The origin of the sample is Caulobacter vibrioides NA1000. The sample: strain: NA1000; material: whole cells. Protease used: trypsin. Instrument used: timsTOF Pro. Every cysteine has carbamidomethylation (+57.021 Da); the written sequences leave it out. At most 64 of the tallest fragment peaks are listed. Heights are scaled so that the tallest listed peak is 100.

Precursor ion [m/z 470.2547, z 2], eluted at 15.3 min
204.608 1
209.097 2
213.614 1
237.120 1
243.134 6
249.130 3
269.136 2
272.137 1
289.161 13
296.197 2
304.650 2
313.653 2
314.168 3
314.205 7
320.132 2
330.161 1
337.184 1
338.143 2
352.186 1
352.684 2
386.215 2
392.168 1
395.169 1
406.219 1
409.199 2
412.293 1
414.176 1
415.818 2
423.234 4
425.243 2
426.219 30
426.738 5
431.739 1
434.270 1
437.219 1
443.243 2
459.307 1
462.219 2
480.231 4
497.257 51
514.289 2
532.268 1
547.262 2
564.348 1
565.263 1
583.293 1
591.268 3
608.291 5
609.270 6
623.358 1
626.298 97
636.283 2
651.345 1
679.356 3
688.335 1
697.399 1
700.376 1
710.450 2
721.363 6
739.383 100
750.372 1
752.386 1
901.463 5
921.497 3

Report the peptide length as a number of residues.
A total of 9 residues.

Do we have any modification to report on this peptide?
No modification to report.

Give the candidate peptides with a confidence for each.
SIIEAHGGR [0.99]

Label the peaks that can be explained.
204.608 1 unassigned
209.097 2 unassigned
213.614 1 y4^2+
237.120 1 unassigned
243.134 6 IE internal
249.130 3 y5^2+
269.136 2 unassigned
272.137 1 y3-17
289.161 13 y3
296.197 2 b3-18
304.650 2 y6-18^2+
313.653 2 y6^2+
314.168 3 IEA internal
314.205 7 b3
320.132 2 EAH-18 internal
330.161 1 unassigned
337.184 1 unassigned
338.143 2 EAH internal
352.186 1 unassigned
352.684 2 unassigned
386.215 2 unassigned
392.168 1 unassigned
395.169 1 EAHG internal
406.219 1 unassigned
409.199 2 unassigned
412.293 1 unassigned
414.176 1 unassigned
415.818 2 unassigned
423.234 4 unassigned
425.243 2 b4-18
426.219 30 y4
426.738 5 y8^2+
431.739 1 unassigned
434.270 1 unassigned
437.219 1 unassigned
443.243 2 b4
459.307 1 unassigned
462.219 2 unassigned
480.231 4 y5-17
497.257 51 y5
514.289 2 b5
532.268 1 unassigned
547.262 2 unassigned
564.348 1 unassigned
565.263 1 unassigned
583.293 1 unassigned
591.268 3 unassigned
608.291 5 y6-18
609.270 6 y6-17
623.358 1 unassigned
626.298 97 y6
636.283 2 unassigned
651.345 1 b6
679.356 3 unassigned
688.335 1 unassigned
697.399 1 unassigned
700.376 1 unassigned
710.450 2 unassigned
721.363 6 unassigned
739.383 100 y7
750.372 1 unassigned
752.386 1 unassigned
901.463 5 unassigned
921.497 3 unassigned

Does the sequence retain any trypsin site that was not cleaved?
Count: 0.

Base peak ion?
The peak at m/z 739.383 belongs to y7, i.e. the last 7 residues (IEAHGGR), charge 1+.

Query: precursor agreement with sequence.
The calculated m/z comes out at 470.2540, for an error of +1.6 ppm.